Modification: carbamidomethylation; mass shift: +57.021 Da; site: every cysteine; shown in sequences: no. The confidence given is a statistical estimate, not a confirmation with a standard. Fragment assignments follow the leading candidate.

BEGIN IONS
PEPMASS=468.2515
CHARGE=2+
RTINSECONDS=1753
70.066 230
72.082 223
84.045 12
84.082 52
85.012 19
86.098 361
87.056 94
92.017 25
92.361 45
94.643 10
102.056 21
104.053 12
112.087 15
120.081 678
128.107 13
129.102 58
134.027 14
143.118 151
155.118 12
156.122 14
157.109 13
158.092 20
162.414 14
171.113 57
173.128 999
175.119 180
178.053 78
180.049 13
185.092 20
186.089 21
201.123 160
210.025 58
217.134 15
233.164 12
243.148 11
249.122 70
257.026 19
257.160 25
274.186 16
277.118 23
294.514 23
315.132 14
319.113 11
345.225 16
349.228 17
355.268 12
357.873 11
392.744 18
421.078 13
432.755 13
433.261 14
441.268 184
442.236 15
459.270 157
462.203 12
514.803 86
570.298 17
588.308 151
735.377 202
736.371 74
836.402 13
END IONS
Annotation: y1 (175.119) | y2 (274.186) | y3 (345.225) | y4 (459.270) | y5 (588.308) | y6 (735.377) | b2 (201.123) | y1-H2O (157.109) | y1-NH3 (158.092) | y2-NH3 (257.160) | y4-NH3 (442.236) | y5-H2O (570.298) | a2 (173.128) | int. AV-CO (143.118) | int. AV (171.113) | int. NA (186.089) | int. FE-CO (249.122) | int. FE (277.118) | int. ENA (315.132) | imm. V (72.082) | imm. E-H2O (84.045) | imm. L/I (86.098) | imm. N (87.056) | imm. E (102.056) | imm. R-NH3 (112.087) | imm. F (120.081)
Putative peptide: SLFENAVR [0.99]
PTMs: none
Molecular formula: C41H66N12O13
Theoretical neutral mass: 934.4872 Da
Precursor mass error: +1.3 ppm
Explained intensity: 75%
Bond coverage: 6 of 7
Stretches of unproven order: S1-L2

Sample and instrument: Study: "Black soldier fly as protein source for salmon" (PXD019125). Species of origin: Salmo salar. Enzyme used for proteolysis: trypsin. Fragmentation was carried out by HCD, with Q Exactive as the instrument.